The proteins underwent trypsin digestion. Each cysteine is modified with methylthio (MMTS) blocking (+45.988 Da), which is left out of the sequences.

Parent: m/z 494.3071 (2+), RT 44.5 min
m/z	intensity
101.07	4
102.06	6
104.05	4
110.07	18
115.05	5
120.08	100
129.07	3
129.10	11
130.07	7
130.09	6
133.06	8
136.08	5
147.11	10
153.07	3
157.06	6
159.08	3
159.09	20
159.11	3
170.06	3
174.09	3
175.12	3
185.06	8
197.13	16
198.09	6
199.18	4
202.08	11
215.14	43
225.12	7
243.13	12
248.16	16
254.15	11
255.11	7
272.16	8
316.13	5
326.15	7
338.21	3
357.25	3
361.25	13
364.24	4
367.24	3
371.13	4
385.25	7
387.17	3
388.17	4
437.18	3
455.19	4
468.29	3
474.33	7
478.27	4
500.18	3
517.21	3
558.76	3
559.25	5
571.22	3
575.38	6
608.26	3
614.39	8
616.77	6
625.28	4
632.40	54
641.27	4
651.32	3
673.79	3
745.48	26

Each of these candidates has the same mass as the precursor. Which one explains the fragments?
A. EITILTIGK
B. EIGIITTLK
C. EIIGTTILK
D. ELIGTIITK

D (ELIGTIITK). The b and y ions that match come to 3 for A, 5 for B, 6 for C and 8 for D.

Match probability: 0.99
Labelled peaks: a1 at 102.06, y1-H2O at 129.10, y1-NH3 at 130.09, y1 at 147.11, a2 at 215.14, b2-H2O at 225.12, b2 at 243.13, y2 at 248.16, int. IGT-H2O at 254.15, int. IGT at 272.16, b3-H2O at 338.21, y3 at 361.25, y7-H2O^2 at 364.24, int. LIGT at 385.25, y4 at 474.33, y5 at 575.38, y6-H2O at 614.39, y6 at 632.40, y7 at 745.48